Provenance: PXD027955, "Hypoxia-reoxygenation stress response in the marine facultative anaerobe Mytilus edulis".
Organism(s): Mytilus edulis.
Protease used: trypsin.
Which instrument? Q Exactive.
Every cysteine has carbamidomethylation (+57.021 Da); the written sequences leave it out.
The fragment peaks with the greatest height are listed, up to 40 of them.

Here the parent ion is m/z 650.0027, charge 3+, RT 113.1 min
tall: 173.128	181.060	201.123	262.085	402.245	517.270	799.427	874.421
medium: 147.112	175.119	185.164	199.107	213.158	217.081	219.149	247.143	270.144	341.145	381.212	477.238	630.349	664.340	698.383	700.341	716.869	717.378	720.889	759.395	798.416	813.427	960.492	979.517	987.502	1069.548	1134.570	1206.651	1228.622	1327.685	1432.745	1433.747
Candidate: NM[Oxidation]FVLVDADKTGFISFK (98%)
Modifications: oxidation on M2; Intensity explained: 23%; Bonds covered: 8 of 16; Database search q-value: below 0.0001; From protein: DUOX (MEDL_49121, A0A8S3TS27); Position in protein: 348-364; Species: Mytilus edulis; Observed mass: 1946.986 Da; Residues whose order the peaks leave open: N1-M2, F3-V4, D7-K10, G12-I14, S15-F16
Interpreted peaks:
147.112 y1
262.085 b2
381.212 y3
664.340 y12(2+)
698.383 y6
720.889 y13(2+)
799.427 y7
1228.622 y11
1327.685 y12
Looks chimeric with: KNSPCILFIDEIDAVGR (3+), giving y1 175.119, y4 402.245, y5 517.270, b6 700.341, y7 759.395, b7 813.427, y8 874.421, b8 960.492, y9 987.502, y10 1134.570